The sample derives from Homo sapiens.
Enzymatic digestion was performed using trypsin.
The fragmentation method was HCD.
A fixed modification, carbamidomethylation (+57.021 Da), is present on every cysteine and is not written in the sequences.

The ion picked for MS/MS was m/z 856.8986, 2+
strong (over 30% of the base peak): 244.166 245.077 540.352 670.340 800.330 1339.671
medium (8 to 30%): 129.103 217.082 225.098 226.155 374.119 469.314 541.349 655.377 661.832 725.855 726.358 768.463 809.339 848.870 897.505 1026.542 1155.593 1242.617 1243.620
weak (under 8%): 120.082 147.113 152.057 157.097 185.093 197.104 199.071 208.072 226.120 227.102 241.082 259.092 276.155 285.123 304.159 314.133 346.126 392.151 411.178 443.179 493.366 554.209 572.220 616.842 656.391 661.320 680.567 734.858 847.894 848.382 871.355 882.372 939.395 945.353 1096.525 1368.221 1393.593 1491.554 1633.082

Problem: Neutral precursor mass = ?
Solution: A neutral mass of 1711.783 Da follows from (m/z − 1.00728) × 2.

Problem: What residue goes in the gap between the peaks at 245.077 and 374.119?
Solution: Gap 129.042: glutamate (E), residue mass 129.043.

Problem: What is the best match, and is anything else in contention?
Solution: {"N[Deamidated]EEPSEEEIDAPKPK": 0.99}

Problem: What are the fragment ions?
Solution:
ion	m/z
y1	147.113
y2	244.166
y4	469.314
y5	540.352
y6	655.377
y7	768.463
y8	897.505
y9	1026.542
y10	1155.593
y11	1242.617
y12	1339.671
y12 2+	670.340
y13 2+	734.858
b2	245.077
b3	374.119
y1-H2O	129.103
y2-H2O	226.155
y12-NH3 2+	661.832
y13-H2O 2+	725.855
a2	217.082
a3	346.126
parent-H2O 2+	847.894
parent-NH3 2+	848.382
PS-CO internal	157.097
PS internal	185.093
EP internal	227.102
EE-H2O internal	241.082
EE internal	259.092
EPS internal	314.133
EEPS internal	443.179
PSEEE internal	572.220
y13-H2O 2+ M+1	726.358
y11 M+1	1243.620

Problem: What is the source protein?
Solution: Nucleolar RNA helicase 2 (DDX21, Q9NR30), residues 117 to 131.

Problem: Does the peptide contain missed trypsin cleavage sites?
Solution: No.